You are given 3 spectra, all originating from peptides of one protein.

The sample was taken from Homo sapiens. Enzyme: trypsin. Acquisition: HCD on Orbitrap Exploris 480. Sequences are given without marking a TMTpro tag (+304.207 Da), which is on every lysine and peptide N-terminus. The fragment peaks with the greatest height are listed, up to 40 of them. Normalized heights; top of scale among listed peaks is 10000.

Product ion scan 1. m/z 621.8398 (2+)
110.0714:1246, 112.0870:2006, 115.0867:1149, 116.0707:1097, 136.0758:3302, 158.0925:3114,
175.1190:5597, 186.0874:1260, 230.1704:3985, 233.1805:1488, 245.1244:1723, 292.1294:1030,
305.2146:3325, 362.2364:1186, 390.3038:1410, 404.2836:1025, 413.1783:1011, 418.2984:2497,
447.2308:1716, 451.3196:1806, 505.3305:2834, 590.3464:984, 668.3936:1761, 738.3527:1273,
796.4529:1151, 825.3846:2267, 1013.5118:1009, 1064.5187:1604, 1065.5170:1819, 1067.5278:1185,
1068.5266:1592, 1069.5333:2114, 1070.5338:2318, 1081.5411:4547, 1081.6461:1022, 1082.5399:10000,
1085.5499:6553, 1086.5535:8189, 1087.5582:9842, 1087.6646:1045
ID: LSYQGQSR [confident, 99%]
Peak annotations: 112.09 = immonium R-NH3 | 136.08 = immonium Y | 158.09 = y1-NH3 | 175.12 = y1 | 245.12 = y2-NH3 | 305.21 = tag ion | 390.30 = a1 | 418.30 = b1 | 447.23 = y4 | 505.33 = b2 | 668.39 = b3 | 738.35 = y6 | 796.45 = b4 | 825.38 = y7

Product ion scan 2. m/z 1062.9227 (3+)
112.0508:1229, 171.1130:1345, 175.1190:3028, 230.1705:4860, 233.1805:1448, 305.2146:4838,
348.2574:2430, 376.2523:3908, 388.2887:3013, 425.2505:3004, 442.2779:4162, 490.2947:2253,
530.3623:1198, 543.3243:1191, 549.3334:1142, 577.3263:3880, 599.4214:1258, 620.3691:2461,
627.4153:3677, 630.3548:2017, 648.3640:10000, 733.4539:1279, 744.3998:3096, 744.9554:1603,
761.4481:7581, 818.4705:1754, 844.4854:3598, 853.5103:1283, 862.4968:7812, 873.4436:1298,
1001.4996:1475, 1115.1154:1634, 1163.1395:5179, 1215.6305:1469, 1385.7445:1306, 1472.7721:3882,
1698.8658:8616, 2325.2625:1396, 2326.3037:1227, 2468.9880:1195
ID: ANSALTPPKPESGLTLQESNTPGLR [confident, 99%]
Peak annotations: 171.11 = int GL | 175.12 = y1 | 305.21 = tag ion | 348.26 = a1 | 376.25 = b1 | 425.25 = y4-NH3 | 442.28 = y4 | 490.29 = b2 | 530.36 = int PK | 543.32 = y5 | 549.33 = a3 | 577.33 = b3 | 620.37 = a4 | 627.42 = int PPK | 630.35 = b4-H2O | 648.36 = b4 | 733.45 = a5 | 744.40 = y7 | 744.96 = b9++ | 761.45 = b5 | 844.49 = b6-H2O | 853.51 = int PPKPE | 862.50 = b6 | 873.44 = y8 | 1001.50 = y9 | 1163.14 = y19++ | 1215.63 = y11 | 1385.74 = y13 | 1472.77 = y14 | 1698.87 = y16 | 2325.26 = y19

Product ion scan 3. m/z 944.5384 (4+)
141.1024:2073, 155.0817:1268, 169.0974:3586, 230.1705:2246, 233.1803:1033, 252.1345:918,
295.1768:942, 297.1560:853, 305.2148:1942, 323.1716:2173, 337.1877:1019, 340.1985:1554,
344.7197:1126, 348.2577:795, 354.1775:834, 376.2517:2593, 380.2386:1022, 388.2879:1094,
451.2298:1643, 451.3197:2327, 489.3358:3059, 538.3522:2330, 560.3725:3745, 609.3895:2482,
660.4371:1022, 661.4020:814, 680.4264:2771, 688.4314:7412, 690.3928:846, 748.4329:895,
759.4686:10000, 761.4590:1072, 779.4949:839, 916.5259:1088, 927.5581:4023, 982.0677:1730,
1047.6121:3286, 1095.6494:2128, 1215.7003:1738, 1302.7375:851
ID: ALAQAPAPAPGPAQGPLPMKSPAPGNVAASK [confident, 99%]
Peak annotations: 141.10 = int AP-CO | 155.08 = int PG | 169.10 = int AP | 252.13 = int PGP | 297.16 = int QAP | 305.21 = tag ion | 323.17 = int PAPG | 337.19 = int APAP | 348.26 = a1 | 354.18 = int GPAQ | 376.25 = b1 | 451.23 = int PGPAQ | 451.32 = y1 | 489.34 = b2 | 538.35 = y2 | 560.37 = b3 | 609.39 = y3 | 660.44 = a4 | 661.40 = int PMK | 680.43 = y4 | 688.43 = b4 | 748.43 = int PMKS | 759.47 = b5 | 779.49 = y5 | 916.53 = int PMKSPA | 927.56 = b7 | 982.07 = y14++ | 1047.61 = y8 | 1095.65 = b9 | 1215.70 = y10 | 1302.74 = y11

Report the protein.
Specifically androgen-regulated gene protein (SARG, Q9BW04).

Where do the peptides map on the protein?
ALAQAPAPAPGPAQGPLPMKSPAPGNVAASK (409-439), ANSALTPPKPESGLTLQESNTPGLR (451-475), LSYQGQSR (559-566).

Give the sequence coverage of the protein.
Coverage: 64 of 601 residues, 11%.